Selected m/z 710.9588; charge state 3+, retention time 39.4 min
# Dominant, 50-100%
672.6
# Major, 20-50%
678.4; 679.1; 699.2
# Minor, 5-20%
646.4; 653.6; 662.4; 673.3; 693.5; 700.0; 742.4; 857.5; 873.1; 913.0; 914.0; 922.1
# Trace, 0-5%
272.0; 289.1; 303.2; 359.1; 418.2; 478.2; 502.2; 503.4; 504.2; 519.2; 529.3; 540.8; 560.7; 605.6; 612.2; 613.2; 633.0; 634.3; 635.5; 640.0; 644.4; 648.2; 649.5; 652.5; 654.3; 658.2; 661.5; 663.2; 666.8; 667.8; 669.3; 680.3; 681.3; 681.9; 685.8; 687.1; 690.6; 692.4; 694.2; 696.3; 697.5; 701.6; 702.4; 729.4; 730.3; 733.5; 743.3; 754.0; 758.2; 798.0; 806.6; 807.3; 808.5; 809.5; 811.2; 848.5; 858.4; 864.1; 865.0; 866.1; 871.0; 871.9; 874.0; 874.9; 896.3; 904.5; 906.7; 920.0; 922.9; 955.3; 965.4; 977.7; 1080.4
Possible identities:
* C[Carbamidomethyl]QETESNEEQSIS[Phospho]PEKR (fairly high)
* C[Carbamidomethyl]QETESNEEQS[Phospho]ISPEKR (very low)
Positional isomers that this scan does not fully resolve.
Elemental formula: C80H132N25O39PS
Calculated monoisotopic mass: 2129.8573 Da
Precursor mass error: -1.3 ppm
Residues the ladder does not order: C1-Q2, T4-E5, N7-E15, K16-R17
Peak labels for the first candidate: 303.2 y2, 678.4 parent-H3PO4^3+, 693.5 y12-H3PO4^2+, 699.2 y11^2+, 742.4 y12^2+, 808.5 y14-H3PO4^2+, 857.5 y14^2+, 873.1 y15-H3PO4^2+, 913.0 y15-H2O^2+, 922.1 y15^2+

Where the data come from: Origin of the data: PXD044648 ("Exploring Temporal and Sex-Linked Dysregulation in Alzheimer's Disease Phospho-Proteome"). Biological source: Mus musculus. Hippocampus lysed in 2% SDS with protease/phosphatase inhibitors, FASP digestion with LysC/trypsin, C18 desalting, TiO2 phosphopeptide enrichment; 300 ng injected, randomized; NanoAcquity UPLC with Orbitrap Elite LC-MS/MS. Conditions of this sample: material: hippocampus; time: 9 months of age; extract: TiO2-enriched phosphopeptides. Enzymatic digestion was performed using trypsin. Precursors were fragmented using CID; instrument: LTQ Orbitrap Elite. Fragment tolerance: 0.5 m/z.